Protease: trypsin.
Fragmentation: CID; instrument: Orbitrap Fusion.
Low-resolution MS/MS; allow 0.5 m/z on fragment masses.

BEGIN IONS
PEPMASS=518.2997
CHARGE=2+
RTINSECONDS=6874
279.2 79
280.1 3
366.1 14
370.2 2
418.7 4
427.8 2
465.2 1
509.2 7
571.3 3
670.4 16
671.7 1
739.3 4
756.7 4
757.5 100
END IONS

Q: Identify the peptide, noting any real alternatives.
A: {"[TMT6plex]-VLEVSPY": "high"}

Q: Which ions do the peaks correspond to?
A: [(757.5, "b5"), (279.2, "y2"), (670.4, "b4"), (366.1, "y3"), (509.2, "prec-H2O^2"), (739.3, "b5-H2O"), (571.3, "b3"), (465.2, "y4")]

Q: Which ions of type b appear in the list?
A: b3, b4 and b5.

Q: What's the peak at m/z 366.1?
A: The peak at m/z 366.1 is the ion y3, which here means the last 3 residues (SPY), charge 1+.

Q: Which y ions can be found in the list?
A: y2, y3 and y4.